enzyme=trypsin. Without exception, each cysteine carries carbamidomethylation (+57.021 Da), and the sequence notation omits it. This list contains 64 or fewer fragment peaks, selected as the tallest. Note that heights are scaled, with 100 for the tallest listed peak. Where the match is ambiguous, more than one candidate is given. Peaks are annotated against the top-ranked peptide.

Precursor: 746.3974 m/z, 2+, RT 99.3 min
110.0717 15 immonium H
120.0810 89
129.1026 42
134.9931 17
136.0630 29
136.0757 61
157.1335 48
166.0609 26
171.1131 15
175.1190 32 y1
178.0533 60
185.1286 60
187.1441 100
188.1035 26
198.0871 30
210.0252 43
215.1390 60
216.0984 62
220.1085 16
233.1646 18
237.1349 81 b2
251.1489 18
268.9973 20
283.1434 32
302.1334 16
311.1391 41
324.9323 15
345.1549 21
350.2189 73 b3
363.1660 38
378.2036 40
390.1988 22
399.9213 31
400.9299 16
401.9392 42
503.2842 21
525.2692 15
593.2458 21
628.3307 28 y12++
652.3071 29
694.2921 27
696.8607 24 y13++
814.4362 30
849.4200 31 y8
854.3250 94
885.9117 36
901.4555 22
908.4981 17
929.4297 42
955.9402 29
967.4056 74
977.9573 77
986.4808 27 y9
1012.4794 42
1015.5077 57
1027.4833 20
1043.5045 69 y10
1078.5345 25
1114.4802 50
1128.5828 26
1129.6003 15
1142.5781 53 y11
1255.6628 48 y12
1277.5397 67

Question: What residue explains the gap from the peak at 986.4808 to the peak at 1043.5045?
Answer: A residue mass of 57.0215, that of glycine (G), matches the observed gap of 57.0237.

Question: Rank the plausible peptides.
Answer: VHLVGHSMGGQTIR - 0.99
Probable co-eluting peptide: TIYFICTGNSCR [z=2] - b2 215.14, b3 378.20, b4 525.27, y5 593.25, y6 694.29, y7 854.33, y8 967.41, y9 1114.48, y10 1277.54